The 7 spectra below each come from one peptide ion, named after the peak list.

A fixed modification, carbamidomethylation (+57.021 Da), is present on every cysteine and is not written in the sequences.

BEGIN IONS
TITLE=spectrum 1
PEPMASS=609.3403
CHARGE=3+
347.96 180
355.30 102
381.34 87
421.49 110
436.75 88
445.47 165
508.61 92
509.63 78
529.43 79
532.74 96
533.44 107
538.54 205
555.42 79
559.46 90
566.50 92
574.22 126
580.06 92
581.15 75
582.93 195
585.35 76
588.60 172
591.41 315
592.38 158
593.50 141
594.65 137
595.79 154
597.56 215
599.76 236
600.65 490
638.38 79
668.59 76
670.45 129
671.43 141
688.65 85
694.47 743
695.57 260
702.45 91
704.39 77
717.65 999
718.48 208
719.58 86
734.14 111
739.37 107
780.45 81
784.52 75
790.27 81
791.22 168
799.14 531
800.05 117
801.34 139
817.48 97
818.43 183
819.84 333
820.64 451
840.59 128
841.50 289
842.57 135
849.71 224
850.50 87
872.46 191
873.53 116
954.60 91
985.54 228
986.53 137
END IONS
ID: KSDLEEVALFPHVLTK
How sure: confident, 99%
Monoisotopic mass: 1824.9985 Da; Mass error: +0.3 ppm
Peak annotations: 694.47 (y6), 841.50 (y7), 695.57 (y6 13C), 985.54 (b9), 849.71 (y15^2+), 872.46 (b8), 801.34 (b7), 986.53 (b9 13C), 842.57 (y7 13C), 840.59 (b15^2+ or y15-H2O^2+), 873.53 (b8 13C), 954.60 (y8), 436.75 (b8^2+), 555.42 (b5-H2O), 784.52 (b7-NH3)

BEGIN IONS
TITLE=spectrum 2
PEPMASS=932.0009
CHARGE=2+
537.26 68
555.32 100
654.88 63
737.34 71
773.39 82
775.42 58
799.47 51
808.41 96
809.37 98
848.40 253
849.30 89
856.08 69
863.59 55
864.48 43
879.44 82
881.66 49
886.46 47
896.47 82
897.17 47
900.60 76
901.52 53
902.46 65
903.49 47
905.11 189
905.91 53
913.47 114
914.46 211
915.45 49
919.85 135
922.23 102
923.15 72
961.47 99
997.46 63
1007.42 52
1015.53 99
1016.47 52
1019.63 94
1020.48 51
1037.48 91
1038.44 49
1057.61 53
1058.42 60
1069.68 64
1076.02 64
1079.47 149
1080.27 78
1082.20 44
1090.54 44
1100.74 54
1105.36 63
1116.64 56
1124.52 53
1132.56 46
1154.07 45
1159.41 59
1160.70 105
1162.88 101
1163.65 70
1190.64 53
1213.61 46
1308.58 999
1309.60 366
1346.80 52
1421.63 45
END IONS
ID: LQSLLPSYIPDYALNR
How sure: fairly confident, 90%
Monoisotopic mass: 1861.9938 Da; Mass error: -3.5 ppm
Peak annotations: 1308.58 (y11), 1309.60 (y11 13C), 848.40 (y7), 555.32 (b5), 1015.53 (b9), 961.47 (y8), 849.30 (y7 13C), 537.26 (b5-H2O), 902.46 (b8), 654.88 (y11^2+), 997.46 (b9-H2O), 1124.52 (y9), 1016.47 (b9 13C), 903.49 (b8 13C), 1421.63 (y12)

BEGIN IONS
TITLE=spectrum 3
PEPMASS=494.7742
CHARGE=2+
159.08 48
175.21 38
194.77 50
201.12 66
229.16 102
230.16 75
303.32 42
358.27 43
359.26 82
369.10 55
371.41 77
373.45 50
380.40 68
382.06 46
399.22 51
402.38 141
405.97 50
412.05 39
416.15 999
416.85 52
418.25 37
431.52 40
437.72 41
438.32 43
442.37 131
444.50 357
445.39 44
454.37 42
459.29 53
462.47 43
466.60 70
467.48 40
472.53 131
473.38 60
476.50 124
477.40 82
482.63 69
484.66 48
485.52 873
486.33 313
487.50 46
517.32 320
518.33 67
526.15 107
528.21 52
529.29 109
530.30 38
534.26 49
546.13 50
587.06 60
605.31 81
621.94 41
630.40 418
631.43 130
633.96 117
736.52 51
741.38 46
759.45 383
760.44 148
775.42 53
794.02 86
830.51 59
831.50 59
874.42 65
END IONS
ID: TGAELDVKR
How sure: confident, 99%
Monoisotopic mass: 987.5349 Da; Mass error: -1.1 ppm; Protein: Mitochondrial import inner membrane translocase subunit Tim21 (CGI_10003269, K1Q484)
Peak annotations: 416.15 (y7^2+), 485.52 (precursor-H2O^2+), 630.40 (y5), 759.45 (y6), 444.50 (y8^2+), 517.32 (y4), 760.44 (y6 13C), 402.38 (y3), 631.43 (y5 13C), 359.26 (b4), 230.16 (b3), 518.33 (y4 13C), 830.51 (y7), 159.08 (b2), 741.38 (y6-H2O), 303.32 (y2), 175.21 (y1)

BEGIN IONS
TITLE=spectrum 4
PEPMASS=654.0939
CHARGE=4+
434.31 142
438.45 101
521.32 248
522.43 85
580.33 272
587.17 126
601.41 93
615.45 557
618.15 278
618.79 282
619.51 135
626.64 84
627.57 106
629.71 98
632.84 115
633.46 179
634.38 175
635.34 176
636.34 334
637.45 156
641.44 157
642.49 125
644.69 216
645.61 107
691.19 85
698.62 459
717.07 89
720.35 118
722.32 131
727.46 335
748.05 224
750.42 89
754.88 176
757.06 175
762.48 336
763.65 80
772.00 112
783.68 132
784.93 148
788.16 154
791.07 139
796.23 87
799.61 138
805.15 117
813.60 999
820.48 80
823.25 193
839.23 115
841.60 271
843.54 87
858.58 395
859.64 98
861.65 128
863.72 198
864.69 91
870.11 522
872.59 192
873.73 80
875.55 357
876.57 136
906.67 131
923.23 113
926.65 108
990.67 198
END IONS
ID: NELECVTNHTLSNIILQLSSLSK
How sure: fairly confident, 90%
Monoisotopic mass: 2612.3480 Da; Mass error: -0.6 ppm
Peak annotations: 813.60 (b14^2+), 870.11 (b15^2+), 875.55 (y8), 762.48 (y7), 521.32 (y5), 990.67 (b17^2+), 757.06 (b13^2+), 434.31 (y4), 876.57 (y8 13C), 522.43 (y5 13C), 763.65 (y7 13C)

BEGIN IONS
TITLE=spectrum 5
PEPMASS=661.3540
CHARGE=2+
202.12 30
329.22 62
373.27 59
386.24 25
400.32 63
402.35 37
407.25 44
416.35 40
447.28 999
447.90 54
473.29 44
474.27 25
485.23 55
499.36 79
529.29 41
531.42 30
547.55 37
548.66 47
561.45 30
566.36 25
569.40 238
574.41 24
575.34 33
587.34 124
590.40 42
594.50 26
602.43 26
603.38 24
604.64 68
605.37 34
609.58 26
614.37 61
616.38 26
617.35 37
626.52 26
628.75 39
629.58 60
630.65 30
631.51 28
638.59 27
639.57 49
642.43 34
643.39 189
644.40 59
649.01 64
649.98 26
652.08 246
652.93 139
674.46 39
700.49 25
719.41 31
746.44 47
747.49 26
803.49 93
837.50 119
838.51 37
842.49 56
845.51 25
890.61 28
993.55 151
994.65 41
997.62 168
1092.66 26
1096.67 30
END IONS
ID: NDVGVYISDIVK
How sure: confident, 99%
Monoisotopic mass: 1320.6925 Da; Mass error: +0.7 ppm
Peak annotations: 652.08 (precursor-H2O^2+), 993.55 (y9), 837.50 (y7), 329.22 (b3), 485.23 (b5), 994.65 (y9 13C), 674.46 (y6), 838.51 (y7 13C), 202.12 (a2), 561.45 (y5), 1092.66 (y10), 386.24 (b4)

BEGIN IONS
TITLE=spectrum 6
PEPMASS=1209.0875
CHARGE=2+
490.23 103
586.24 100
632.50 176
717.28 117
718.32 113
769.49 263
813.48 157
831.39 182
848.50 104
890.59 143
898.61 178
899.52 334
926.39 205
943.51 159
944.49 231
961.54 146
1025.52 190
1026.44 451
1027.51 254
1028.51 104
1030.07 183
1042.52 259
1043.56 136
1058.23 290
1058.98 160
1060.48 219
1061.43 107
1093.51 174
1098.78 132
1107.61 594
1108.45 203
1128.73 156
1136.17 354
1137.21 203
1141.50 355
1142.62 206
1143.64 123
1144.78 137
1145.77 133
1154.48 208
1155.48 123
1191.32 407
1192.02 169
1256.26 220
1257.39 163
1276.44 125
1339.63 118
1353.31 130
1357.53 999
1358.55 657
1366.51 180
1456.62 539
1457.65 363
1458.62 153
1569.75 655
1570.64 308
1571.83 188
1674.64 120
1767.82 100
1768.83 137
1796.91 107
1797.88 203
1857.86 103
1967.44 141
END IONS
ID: SGTIFDNILVTDDEKHAEEVGK
How sure: fairly confident, 90%
Monoisotopic mass: 2416.1758 Da; Mass error: -6.3 ppm
Peak annotations: 1357.53 (y12), 1358.55 (y12 13C), 1569.75 (y14), 1107.61 (b20^2+), 1456.62 (y13), 1026.44 (y9), 1457.65 (y13 13C), 1141.50 (y10), 1136.17 (b21^2+), 1570.64 (y14 13C), 1042.52 (b10-H2O), 1027.51 (y9 13C), 944.49 (b9-NH3), 1060.48 (b10), 1142.62 (y10 13C), 1030.07 (y18^2+), 831.39 (b8-NH3), 943.51 (b9-H2O), 961.54 (b9), 1768.83 (b16-NH3), 1276.44 (b12), 717.28 (b7-H2O), 1061.43 (b10 13C), 1796.91 (y16), 848.50 (b8), 1767.82 (b16-H2O)

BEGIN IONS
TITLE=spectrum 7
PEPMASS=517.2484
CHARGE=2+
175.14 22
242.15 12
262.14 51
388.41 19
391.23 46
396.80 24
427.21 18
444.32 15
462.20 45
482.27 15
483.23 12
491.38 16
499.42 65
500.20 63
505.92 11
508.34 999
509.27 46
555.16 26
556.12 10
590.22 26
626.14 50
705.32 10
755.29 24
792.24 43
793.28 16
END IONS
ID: QLSDQAESR
How sure: confident, 99%
Monoisotopic mass: 1032.4836 Da; Mass error: -1.3 ppm
Peak annotations: 508.34 (precursor-H2O^2+), 262.14 (y2), 626.14 (b6-NH3), 391.23 (y3), 462.20 (y4), 792.24 (y7), 555.16 (b5-NH3), 590.22 (y5), 755.29 (b7-NH3), 396.80 (y7^2+), 175.14 (y1), 427.21 (b4-NH3), 793.28 (y7 13C), 242.15 (b2), 556.12 (b5-NH3 13C)

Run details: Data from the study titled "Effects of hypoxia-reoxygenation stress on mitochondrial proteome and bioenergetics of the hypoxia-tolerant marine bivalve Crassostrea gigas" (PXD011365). The material is from Magallana gigas. The peptides result from digestion with trypsin. MS2 resolution: low (0.5 m/z tolerance).